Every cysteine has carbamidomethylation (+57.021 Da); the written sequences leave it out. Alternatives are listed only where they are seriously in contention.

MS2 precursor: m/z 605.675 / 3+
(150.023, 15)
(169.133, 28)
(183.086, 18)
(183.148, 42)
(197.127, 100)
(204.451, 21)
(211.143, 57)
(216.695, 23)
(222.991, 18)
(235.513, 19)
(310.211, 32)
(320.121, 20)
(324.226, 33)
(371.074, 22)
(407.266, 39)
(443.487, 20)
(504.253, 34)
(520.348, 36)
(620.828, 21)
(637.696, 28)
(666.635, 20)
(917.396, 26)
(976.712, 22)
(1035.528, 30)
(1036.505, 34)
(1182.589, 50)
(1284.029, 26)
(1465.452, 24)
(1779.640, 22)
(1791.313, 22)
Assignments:
ion	m/z
b2	197.127
y10	1182.589
b4	407.266
b5	520.348
y4	504.253
internal-IPL	324.226
b3	310.211
y9	1035.528
a2	169.133
internal-GFD	320.121
Putative peptide: (+26)-LGIPLIFGFDVIHGYK - 40%
Neutral mass: 1814.003 Da

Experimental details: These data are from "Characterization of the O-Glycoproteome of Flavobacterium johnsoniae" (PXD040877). Sample from Flavobacterium johnsoniae UW101. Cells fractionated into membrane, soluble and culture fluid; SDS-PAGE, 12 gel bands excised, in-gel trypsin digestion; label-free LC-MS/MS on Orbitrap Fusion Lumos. Experimental condition: strain: UW101; material: soluble fraction; extract: SDS-PAGE gel bands, trypsin digest. Digestion was done with trypsin. Tandem mass spectra were obtained on Orbitrap Fusion Lumos.